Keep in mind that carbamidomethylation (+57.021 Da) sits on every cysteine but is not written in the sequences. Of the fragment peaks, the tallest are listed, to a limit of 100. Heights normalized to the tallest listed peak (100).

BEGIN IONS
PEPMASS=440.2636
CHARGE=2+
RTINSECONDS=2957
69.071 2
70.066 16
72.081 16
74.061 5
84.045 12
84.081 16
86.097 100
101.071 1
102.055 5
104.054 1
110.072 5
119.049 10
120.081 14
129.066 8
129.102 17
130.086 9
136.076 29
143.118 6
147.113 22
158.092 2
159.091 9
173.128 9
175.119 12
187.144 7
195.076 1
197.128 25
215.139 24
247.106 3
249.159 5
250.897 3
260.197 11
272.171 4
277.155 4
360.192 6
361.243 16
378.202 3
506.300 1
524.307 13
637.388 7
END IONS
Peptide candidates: {"EILYTLK": "99%"}
Modified residues: none
Precursor error: +1.5 ppm
Explained intensity: 66%
Cleavages seen: 5 of 6
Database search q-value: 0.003
Neutral mass: 878.513 Da
Identified fragments:
- imm(T), 74.061
- imm(E-H2O), 84.045
- imm(K-NH3), 84.081
- imm(L/I), 86.097
- a1, 102.055
- y1-H2O, 129.102
- y1-NH3, 130.086
- imm(Y), 136.076
- y1, 147.113
- a2, 215.139
- int. LY-CO, 249.159
- y2, 260.197
- int. LY, 277.155
- int. LYT-H2O, 360.192
- y3, 361.243
- int. LYT, 378.202
- y4-H2O, 506.300
- y4, 524.307
- y5, 637.388

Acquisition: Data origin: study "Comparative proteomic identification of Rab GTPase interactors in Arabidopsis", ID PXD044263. The sample derives from Arabidopsis thaliana. Sample conditions: strain: Col-0; material: roots; treatment: naphthyl acetic acid; dose: 5 µM; time: 3 days after treatment (17 days growth); medium: 0.3x Murashige and Skoog, 1% sucrose, liquid; extract: anti-GFP co-immunoprecipitation of crosslinked microsomes. Proteolytic enzyme: trypsin. Instrument used: Q Exactive.